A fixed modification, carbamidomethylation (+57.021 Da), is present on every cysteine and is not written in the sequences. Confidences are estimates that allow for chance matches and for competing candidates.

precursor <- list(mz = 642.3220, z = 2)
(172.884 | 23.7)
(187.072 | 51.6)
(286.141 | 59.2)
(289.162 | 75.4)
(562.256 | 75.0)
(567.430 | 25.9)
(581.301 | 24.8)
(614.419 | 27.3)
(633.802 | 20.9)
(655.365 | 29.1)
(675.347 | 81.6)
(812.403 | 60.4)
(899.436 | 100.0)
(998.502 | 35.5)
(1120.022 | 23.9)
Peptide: GEVVSHIASDNR (almost certain)
Molecular formula: C52H86N18O20
Mass error: +2.2 ppm
Share of listed intensity explained: 78%
Bonds covered: 7 of 11
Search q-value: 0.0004
Precursor neutral mass: 1282.629 Da
Order taken from the database: G1-E2, A8-D10, N11-R12
Annotated peaks: [(187.072, "b2"), (286.141, "b3"), (289.162, "y2"), (562.256, "y5"), (633.802, "precursor-NH3++"), (675.347, "y6"), (812.403, "y7"), (899.436, "y8"), (998.502, "y9")]

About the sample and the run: The peptides result from digestion with trypsin. Mass spectrometer LTQ Orbitrap Elite, fragmentation HCD.